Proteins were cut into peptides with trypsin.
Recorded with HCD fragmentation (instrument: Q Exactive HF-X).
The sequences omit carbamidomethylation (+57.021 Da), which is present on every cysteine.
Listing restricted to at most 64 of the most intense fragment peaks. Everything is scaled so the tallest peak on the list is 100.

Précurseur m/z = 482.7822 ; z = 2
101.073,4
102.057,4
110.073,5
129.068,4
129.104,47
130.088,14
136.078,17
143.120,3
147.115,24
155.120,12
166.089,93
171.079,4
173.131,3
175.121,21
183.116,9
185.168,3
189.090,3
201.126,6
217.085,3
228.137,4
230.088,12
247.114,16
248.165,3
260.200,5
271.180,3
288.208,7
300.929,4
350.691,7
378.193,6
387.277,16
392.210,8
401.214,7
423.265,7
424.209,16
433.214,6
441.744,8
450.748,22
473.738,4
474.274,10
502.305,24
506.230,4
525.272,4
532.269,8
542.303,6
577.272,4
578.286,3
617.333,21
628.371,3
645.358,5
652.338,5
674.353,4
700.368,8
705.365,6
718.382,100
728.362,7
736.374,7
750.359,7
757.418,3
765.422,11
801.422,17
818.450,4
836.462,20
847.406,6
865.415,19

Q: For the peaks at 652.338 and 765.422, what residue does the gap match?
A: The gap equals 113.084 and corresponds to leucine or isoleucine (L/I), which has a residue mass of 113.084.

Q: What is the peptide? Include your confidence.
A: KALNDYIK
Est. probability: 99%
Other candidates: n/a

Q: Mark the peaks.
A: 147.115 y1; 260.200 y2; 423.265 y3; 652.338 y5; 765.422 y6; 836.462 y7; 542.303 b5; 705.365 b6; 818.450 b7; 129.104 y1-H2O; 130.088 y1-NH3; 183.116 b2-NH3; 525.272 b5-NH3; 801.422 b7-NH3; 401.214 b7-NH3^2; 474.274 parent-NH3^2; 506.230 LNDY internal; 136.078 immonium Y
Probable second peptide in the scan: VM[Oxidation]TDDVIR (2+, m/z 482.75): 175.121 y1; 247.114 b2; 288.208 y2; 387.277 y3; 502.305 y4; 617.333 y5; 718.382 y6; 865.415 y7